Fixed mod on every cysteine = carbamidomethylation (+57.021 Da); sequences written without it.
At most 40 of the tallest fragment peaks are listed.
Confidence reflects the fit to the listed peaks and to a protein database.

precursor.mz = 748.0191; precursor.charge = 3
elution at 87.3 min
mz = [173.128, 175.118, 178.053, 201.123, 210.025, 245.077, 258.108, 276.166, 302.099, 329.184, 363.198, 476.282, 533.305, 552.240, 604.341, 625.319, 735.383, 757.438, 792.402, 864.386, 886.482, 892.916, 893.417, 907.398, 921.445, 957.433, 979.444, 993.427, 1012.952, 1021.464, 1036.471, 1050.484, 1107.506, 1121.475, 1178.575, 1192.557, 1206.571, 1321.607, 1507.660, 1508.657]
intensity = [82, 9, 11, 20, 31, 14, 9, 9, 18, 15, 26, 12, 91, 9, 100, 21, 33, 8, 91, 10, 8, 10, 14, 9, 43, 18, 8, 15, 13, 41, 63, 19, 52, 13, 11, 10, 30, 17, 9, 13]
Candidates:
1. SIQEYRDSAGVDEGMAGLSTR (confidence 0.99)
Mods: none
Formula: C91H148N28O36S
Calculated mass: 2241.0332 Da
Bond coverage: 16 of 20
Protein match: PrkA AAA domain-containing protein (PA0588, Q9I5U9)
Residues: 398-418
Species: Pseudomonas aeruginosa
Neutral mass: 2241.035 Da
Fragment assignments: 173.128: a2, 175.118: y1, 201.123: b2, 245.077: DE internal, 258.108: QE internal, 276.166: y2, 302.099: DEG internal, 329.184: b3, 363.198: y3, 476.282: y4, 533.305: y5, 604.341: y6, 735.383: y7, 792.402: y8, 892.916: y17^2, 893.417: y17^2 M+1, 921.445: y9, 957.433: y18^2, 979.444: b8, 1012.952: y19-17^2, 1021.464: y19^2, 1036.471: y10, 1050.484: b9, 1107.506: b10, 1178.575: a11, 1192.557: y12, 1206.571: b11, 1321.607: b12, 1507.660: b14, 1508.657: b14 M+1

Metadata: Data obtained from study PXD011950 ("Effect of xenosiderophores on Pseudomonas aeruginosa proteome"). Organism of origin: Pseudomonas aeruginosa PAO1. Cells lysed by sonication; protein precipitated with ammonium acetate in methanol, reduced, alkylated and digested with trypsin; nanoLC-MS/MS on an EASY-nLC 1000 with a Q Exactive Plus, label-free shotgun proteomics. Proteins were subjected to digestion with trypsin.